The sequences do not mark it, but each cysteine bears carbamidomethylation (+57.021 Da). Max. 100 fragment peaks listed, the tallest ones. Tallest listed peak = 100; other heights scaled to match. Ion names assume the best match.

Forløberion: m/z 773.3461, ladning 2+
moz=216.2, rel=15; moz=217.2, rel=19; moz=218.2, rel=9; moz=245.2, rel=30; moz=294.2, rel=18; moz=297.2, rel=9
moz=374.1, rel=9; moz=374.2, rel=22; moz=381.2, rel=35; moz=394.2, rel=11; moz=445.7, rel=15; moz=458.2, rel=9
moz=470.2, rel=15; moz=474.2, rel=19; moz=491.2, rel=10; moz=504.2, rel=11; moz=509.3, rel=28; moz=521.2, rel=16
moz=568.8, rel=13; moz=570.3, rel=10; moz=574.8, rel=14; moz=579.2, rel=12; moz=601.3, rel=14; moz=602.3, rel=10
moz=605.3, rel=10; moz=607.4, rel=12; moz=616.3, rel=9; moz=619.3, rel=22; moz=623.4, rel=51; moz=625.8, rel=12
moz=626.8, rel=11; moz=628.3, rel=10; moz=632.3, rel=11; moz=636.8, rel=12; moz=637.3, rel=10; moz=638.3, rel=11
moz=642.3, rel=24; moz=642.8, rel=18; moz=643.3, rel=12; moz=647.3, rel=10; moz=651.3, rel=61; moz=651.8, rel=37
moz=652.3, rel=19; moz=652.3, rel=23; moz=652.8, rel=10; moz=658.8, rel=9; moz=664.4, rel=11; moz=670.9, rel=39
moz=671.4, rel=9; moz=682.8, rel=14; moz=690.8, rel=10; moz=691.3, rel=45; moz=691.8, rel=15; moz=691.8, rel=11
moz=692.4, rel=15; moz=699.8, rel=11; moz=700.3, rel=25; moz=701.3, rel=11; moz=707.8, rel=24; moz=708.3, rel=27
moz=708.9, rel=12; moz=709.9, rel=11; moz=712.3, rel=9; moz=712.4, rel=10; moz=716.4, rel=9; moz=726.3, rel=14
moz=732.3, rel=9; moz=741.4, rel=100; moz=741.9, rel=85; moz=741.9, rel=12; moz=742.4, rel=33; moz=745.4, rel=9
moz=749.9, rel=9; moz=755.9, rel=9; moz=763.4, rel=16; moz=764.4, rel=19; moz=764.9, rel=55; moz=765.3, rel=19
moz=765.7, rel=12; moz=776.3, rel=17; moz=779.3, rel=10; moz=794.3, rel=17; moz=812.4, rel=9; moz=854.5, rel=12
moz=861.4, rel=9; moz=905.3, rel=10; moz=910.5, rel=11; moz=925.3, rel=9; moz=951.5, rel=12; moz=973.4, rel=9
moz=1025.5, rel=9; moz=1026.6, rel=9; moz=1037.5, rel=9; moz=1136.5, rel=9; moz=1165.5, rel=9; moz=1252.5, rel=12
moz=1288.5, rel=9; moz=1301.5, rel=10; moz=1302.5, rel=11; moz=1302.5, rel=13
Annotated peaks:
y2 +KF: 294.2
y3 +S: 381.2
y4 +K: 509.3
y5 +N: 623.4
y8 +GTE: 910.5
y9 +D: 1025.5
y11 +EM(+15.99): 1301.5
y11^2: 651.3
y12^2 +I: 707.8
b2 +MI: 245.2
b3 +E: 374.2
b4 +M(+15.99): 521.2
b7 +DGT: 794.3
b9 +EN: 1037.5
b10 +K: 1165.5
b11 +S: 1252.5
b7-18: 776.3
b8-18: 905.3
a2: 217.2
p-18^2: 764.4
Match: MIEM(+15.99)DGTENKSKF 99%
Molecular formula: C64H104N16O24S2 | Mass error: -4.8 ppm | Intensity explained: 25% | From protein: Alpha-enolase (ENO1, P06733) | Residues: 94-106 | Organism: Homo sapiens | Stretches of unproven order: G6-T7, K12-F13

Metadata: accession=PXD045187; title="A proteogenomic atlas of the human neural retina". The sample was taken from Homo sapiens. Recorded for this sample: material: neural retina; clinical group: healthy (no visual impairment). Enzymatic digestion was performed using chymotrypsin. MS/MS acquired on timsTOF Pro 2. The fragment scans are low resolution (about ±0.5 m/z).